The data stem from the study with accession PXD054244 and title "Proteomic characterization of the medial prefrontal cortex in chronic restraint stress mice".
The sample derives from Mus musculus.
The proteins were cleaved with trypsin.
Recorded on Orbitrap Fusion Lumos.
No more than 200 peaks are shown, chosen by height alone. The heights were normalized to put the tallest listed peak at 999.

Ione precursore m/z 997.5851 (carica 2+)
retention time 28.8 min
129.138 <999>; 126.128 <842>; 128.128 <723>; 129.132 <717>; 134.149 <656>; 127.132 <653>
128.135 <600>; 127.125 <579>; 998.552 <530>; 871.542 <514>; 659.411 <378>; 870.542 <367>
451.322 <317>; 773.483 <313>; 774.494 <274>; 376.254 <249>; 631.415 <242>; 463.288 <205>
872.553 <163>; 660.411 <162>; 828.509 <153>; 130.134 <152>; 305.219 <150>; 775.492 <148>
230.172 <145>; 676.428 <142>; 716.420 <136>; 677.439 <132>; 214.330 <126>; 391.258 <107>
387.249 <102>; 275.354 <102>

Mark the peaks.
y1 +K[+304.2071] 451.32; y3 +PQ 676.43; y4 +P 773.48; y5 +P 870.54; b1 +[+304.2071]-A 376.25; b2 +S 463.29; b4 +PV 659.41; a4 631.42; intact tag 305.22; reporter 126.13; reporter 127.13; reporter 127.13; reporter 128.13; reporter 128.14; reporter 129.13; reporter 129.14; reporter 130.13; reporter 134.15; b4 iso1 660.41

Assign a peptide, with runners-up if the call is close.
#1 [+304.2071]-ASPVPAPAEPPPQK[+304.2071] | 99%